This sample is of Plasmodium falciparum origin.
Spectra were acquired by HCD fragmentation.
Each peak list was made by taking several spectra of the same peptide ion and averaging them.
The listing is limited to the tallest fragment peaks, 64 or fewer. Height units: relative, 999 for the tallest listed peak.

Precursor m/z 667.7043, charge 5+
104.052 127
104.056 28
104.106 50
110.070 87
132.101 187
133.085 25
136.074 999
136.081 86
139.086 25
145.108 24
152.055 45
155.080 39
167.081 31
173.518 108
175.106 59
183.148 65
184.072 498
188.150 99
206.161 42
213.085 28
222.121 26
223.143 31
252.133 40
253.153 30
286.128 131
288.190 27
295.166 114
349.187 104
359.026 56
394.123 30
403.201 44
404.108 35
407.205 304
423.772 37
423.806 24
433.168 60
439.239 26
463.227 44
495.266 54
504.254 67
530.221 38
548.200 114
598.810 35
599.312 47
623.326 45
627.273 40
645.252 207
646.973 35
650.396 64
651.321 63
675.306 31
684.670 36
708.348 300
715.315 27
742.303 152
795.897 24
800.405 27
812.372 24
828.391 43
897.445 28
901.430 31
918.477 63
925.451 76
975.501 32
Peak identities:
132.101	y1+
295.166	y2+
407.205	b2+
504.254	b3+
651.321	b4+
708.348	b5+
918.477	b7+
975.501	b8+
623.326	a4+
155.080	int(GP)
213.085	int(DP)
252.133	int(PPG)
349.187	int(PPGP)
394.123	int(YDD)
433.168	int(PGYD)
463.227	int(PDHL)
530.221	int(PPGYD)
548.200	int(PGYDD)
627.273	int(PPPGYD)
645.252	int(PPGYDD)
104.052	immonium M
110.070	immonium H
136.074	immonium Y
145.108	intact tag
Hits: {"(+144.10)-FDPFGPIGTS(+79.97)PPGPNPDHLPPPGYDDMYL": "fair, 70%", "(+144.10)-FDPFGPIGTSPPGPNPDHLPPPGY(+79.97)DDMYL": "speculative, 10%", "(+144.10)-FDPFGPIGT(+79.97)SPPGPNPDHLPPPGYDDMYL": "speculative, 10%"}